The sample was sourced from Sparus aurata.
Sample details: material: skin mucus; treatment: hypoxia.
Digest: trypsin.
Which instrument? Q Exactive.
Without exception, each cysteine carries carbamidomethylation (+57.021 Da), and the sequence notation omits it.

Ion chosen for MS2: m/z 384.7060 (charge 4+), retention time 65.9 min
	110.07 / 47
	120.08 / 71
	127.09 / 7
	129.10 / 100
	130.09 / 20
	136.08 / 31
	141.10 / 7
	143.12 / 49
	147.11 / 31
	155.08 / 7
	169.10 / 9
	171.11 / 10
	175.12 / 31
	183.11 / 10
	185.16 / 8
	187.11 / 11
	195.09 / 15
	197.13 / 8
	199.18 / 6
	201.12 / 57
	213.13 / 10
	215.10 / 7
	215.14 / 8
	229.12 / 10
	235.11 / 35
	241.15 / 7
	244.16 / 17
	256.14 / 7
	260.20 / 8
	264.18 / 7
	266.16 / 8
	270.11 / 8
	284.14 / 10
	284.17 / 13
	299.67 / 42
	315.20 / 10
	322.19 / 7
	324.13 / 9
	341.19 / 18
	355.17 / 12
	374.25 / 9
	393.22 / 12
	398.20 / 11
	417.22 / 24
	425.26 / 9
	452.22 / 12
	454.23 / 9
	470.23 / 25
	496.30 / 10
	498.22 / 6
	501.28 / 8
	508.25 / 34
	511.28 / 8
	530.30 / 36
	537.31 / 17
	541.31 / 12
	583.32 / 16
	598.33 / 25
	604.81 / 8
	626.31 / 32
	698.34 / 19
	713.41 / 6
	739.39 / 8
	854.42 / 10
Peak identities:
m/z 147.11: y(1) +K
m/z 284.17: y(2) +H
m/z 341.19: y(3) +G
m/z 470.23: y(4) +E
m/z 583.32: y(5) +I
m/z 698.34: y(6) +D
m/z 604.81: y(11)^2
m/z 215.10: b(2) +VD
m/z 129.10: y(1)-H2O
m/z 130.09: y(1)-NH3
m/z 266.16: y(2)-H2O
m/z 452.22: y(4)-H2O
m/z 187.11: a(2)
m/z 110.07: imm(H)
Sequence: VDIKGPDLDIEGHK (99%)
Formula: C67H110N18O23
Calculated mass: 1534.7991 Da
Precursor error: -2.7 ppm
Bond coverage: 8 of 13
Observed mass: 1534.795 Da